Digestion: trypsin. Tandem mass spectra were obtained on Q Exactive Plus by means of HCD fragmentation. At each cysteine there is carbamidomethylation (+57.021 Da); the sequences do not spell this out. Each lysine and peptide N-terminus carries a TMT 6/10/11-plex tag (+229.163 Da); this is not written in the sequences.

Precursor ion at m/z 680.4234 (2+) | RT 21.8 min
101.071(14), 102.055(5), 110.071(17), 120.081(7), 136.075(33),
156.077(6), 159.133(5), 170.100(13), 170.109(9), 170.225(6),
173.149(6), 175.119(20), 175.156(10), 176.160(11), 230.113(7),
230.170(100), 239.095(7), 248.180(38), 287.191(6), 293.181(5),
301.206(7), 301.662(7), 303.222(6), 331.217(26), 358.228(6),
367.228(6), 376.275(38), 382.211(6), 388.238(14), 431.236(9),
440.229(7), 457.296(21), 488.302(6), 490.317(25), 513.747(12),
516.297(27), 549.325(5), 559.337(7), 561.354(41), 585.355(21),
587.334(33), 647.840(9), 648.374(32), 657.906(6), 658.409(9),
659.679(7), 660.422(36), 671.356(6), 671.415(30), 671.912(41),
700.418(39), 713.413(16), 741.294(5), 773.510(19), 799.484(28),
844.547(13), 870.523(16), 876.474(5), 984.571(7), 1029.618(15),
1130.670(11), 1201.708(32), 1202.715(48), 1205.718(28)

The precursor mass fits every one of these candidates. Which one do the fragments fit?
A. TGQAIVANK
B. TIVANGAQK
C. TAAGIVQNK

A - TGQAIVANK.

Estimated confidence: high
Assigned peaks:
y1: 376.275
y2: 490.317
y3: 561.354
y4: 660.422
y5: 773.510
y6: 844.547
y8: 1029.618
b1: 331.217
b2: 388.238
b3: 516.297
b4: 587.334
b5: 700.418
b6: 799.484
b7: 870.523
b8: 984.571
a1: 303.222
a3: 488.302
a4: 559.337
p-H2O++: 671.415
p-NH3++: 671.912
imm Q: 101.071
whole tag: 230.170